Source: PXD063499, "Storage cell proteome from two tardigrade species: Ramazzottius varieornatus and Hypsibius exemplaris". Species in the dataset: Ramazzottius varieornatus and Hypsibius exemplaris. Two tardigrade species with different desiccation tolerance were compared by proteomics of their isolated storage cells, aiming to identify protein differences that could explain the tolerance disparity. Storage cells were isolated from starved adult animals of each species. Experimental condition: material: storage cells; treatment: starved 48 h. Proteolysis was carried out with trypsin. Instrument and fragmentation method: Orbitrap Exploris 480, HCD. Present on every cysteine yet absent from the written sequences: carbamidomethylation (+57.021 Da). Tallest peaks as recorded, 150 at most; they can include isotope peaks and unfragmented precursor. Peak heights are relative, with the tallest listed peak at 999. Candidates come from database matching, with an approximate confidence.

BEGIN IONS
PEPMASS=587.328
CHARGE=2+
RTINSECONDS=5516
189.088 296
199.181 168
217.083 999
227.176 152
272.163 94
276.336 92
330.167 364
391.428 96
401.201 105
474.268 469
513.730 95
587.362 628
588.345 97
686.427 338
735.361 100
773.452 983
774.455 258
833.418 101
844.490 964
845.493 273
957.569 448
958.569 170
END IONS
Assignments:
217.083	b2
773.452	y7
844.490	y8
474.268	y4
957.569	y9
330.167	b3
686.427	y6
189.088	a2
845.493	y8+i
774.455	y7+i
958.569	y9+i
401.201	b4
272.163	internal-LAS
Potential peptides:
  SELASVLGLER (0.99)
Chemical formula: C50H88N14O18
Calculated mass: 1172.6401 Da
Share of listed intensity explained: 79%
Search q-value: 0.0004
Protein match: Heterochromatin-associated protein MENT (BV898_16905, A0A9X6NLC7)
Residues: 67-77
Organism: Hypsibius exemplaris
Observed mass: 1172.641 Da